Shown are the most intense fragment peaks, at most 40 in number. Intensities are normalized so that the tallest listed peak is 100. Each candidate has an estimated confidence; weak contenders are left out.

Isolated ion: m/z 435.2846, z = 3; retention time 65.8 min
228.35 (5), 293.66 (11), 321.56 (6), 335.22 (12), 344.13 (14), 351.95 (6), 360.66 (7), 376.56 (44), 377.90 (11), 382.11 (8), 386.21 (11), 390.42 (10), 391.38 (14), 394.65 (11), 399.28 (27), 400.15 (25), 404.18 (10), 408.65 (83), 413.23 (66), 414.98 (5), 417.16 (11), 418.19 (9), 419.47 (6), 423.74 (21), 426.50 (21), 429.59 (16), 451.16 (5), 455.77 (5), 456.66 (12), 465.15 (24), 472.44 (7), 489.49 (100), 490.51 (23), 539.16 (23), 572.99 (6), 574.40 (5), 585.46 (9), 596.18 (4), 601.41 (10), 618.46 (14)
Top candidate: LNK(+229.16)TELK(+229.16) (good)
Modifications: a TMT 6/10/11-plex tag on K3 and a TMT 6/10/11-plex tag on K7 | Formula: C53[13C]8H108N12[15N]2O16 | Matched intensity: 52% | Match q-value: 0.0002 | Source protein: Protein S100-A4 (S100a4, P07091) | Organism: Mus musculus | Neutral mass: 1302.832 Da | Order not fixed by the main ion series: none
Annotated peaks: 489.49 y2 | 408.65 b5^2 | 376.56 y1 | 465.15 b6^2 | 490.51 y2 M+1 | 539.16 y5^2 | 429.59 precursor-H2O^3 | 618.46 y3 | 344.13 b4^2 | 585.46 b3 | 360.66 y4^2 | 472.44 y2-NH3 | 228.35 b2 | 596.18 y6^2

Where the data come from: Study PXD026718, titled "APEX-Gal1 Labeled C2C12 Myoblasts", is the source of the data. Derived from Mus musculus. Experimental condition: strain: C2C12; material: myoblast cells; treatment: APEX-galectin-1 proximity labeling; extract: streptavidin enrichment of biotinylated proteins. Digestion: trypsin. The instrument in this experiment was Orbitrap Fusion; ions were fragmented by CID. Low-resolution MS/MS; allow 0.5 m/z on fragment masses.